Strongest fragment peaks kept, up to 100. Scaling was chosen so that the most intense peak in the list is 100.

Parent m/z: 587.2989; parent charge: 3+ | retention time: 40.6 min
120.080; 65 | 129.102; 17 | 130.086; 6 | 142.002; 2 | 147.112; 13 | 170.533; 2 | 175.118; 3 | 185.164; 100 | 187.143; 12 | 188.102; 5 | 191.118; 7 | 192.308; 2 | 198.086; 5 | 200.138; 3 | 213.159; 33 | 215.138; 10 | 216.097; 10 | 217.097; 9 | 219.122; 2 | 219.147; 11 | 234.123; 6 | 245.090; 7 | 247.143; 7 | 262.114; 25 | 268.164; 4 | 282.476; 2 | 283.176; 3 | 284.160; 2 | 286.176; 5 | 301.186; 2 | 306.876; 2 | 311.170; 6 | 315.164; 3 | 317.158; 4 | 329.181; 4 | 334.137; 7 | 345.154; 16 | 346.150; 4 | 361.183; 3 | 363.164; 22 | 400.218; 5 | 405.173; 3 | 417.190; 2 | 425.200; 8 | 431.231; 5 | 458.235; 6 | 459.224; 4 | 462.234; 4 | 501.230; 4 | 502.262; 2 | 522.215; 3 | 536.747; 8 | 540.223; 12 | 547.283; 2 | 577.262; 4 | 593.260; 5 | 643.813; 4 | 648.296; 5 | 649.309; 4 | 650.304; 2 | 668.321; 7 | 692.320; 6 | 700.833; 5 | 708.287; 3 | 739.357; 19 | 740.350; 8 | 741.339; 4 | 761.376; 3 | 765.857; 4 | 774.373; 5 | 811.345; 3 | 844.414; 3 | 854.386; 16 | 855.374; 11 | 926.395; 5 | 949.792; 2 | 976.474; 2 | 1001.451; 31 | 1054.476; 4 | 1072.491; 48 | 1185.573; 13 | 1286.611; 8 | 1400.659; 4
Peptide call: IVFNTLAFDAKDYDK - 0.99
Modified residues: none | Theoretical neutral mass: 1758.8829 Da | Precursor mass error: -4.5 ppm | Cleavages seen: 12 of 14 | Order not shown by the fragments: I1-V2, Y13-D14
Ions assigned: 120.080 -> imm F, 129.102 -> y1-H2O, 130.086 -> y1-NH3, 147.112 -> y1, 185.164 -> a2, 187.143 -> int TL-CO, 188.102 -> int NT-CO, 198.086 -> int NT-H2O, 200.138 -> int AK, 213.159 -> b2, 215.138 -> int TL, 216.097 -> int NT, 219.147 -> int VF-CO, 247.143 -> int VF, 268.164 -> int TLA-H2O, 286.176 -> int TLA, 311.170 -> int NTL-H2O, 315.164 -> int DAK, 329.181 -> int NTL, 334.137 -> int AFD, 345.154 -> int FNT-H2O, 361.183 -> int VFN, 363.164 -> int FNT, 400.218 -> int NTLA, 405.173 -> int AFDA, 425.200 -> y3, 462.234 -> int VFNT, 501.230 -> y8(2+), 522.215 -> y4-H2O, 536.747 -> y9(2+), 540.223 -> y4, 643.813 -> y11(2+), 650.304 -> y5-H2O, 668.321 -> y5, 692.320 -> y12-NH3(2+), 700.833 -> y12(2+), 739.357 -> y6, 765.857 -> y13-NH3(2+), 774.373 -> y13(2+), 854.386 -> y7, 1001.451 -> y8, 1054.476 -> y9-H2O, 1072.491 -> y9, 1185.573 -> y10, 1286.611 -> y11, 1400.659 -> y12

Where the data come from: Proteins were proteolysed with trypsin. The instrument was Orbitrap Exploris 480, and the fragmentation method was HCD.